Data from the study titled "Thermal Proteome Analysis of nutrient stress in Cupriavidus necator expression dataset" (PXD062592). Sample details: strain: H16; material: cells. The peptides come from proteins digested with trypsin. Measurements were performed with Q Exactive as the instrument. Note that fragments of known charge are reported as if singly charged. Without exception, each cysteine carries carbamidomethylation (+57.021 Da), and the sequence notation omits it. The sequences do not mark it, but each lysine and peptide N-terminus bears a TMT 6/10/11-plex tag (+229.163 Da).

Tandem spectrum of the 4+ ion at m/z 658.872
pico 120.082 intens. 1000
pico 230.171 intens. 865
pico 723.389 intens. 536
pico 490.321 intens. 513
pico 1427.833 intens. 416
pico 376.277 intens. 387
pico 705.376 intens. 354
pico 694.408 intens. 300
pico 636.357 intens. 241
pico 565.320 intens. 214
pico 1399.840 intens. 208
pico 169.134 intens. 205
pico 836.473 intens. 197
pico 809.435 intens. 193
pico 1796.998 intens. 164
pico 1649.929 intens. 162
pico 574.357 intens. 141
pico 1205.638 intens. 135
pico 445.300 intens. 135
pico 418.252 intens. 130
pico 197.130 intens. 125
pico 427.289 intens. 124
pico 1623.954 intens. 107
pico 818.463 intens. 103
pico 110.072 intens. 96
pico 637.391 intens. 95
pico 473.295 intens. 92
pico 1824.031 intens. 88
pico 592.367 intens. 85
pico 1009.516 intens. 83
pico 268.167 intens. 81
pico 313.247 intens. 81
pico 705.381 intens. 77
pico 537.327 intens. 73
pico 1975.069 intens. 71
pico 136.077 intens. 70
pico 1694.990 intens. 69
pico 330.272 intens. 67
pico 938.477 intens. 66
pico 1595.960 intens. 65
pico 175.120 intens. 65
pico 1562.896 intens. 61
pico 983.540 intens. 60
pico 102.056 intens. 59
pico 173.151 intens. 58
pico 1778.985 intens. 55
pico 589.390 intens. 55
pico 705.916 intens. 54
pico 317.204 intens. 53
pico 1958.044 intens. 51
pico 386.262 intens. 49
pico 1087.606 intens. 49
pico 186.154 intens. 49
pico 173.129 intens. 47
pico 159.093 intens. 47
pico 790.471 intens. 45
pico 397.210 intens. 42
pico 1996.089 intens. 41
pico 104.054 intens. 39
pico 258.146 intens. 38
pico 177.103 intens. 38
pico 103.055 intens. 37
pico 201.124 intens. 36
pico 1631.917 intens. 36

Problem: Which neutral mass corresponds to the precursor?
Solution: Neutral mass: 2631.459 Da; formula: (m/z − 1.00728) × 4.

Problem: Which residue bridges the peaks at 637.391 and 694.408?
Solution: Here the gap is 57.017, a match for glycine (G) with its residue mass of 57.021.

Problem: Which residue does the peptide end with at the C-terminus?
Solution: Lysine (K).

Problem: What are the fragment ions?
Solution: {"y1 +K": 376.277, "y2 +N": 490.321, "y3 +F": 637.391, "y4 +G": 694.408, "y5 +N(deam)": 809.435, "y6 +E": 938.477, "y7 +A": 1009.516, "y9 +PV": 1205.638, "y10 +K": 1562.896, "y11 +S": 1649.929, "y12 +F": 1796.998, "b1 +S": 317.204, "b2 +T": 418.252, "b3 +F": 565.320, "b4 +A": 636.357, "b5 +S": 723.389, "b6 +L": 836.473, "b7 +F": 983.540, "b9 +SK": 1427.833, "b11 +PV": 1623.954, "b12 +A": 1694.990, "b13 +E": 1824.031, "b15 +N(deam)G": 1996.089, "y2-17": 473.295, "y11-18": 1631.917, "y12-18": 1778.985, "b5-18": 705.376, "b6-18": 818.463, "a3": 537.327, "a9": 1399.840, "a11": 1595.960, "internal PV-28": 169.134, "internal SL-28": 173.129, "internal PV": 197.130, "internal SL": 201.124, "internal PVA": 268.167, "internal PVAE": 397.210, "internal SK-18": 427.289, "internal SK": 445.300, "internal FSK-18": 574.357, "internal FSK": 592.367, "imm(E)": 102.056, "imm(F)": 120.082, "whole tag": 230.171}

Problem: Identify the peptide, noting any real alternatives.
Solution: STFASLFSKPVAEN(deam)GFNK
Match probability: 99%

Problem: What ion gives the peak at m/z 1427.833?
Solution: The ion b9 accounts for m/z 1427.833: the first 9 residues (STFASLFSK), charge 1+.

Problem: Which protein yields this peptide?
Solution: Aconitate hydratase (acnA, Q0K8F1), residues 389 to 406.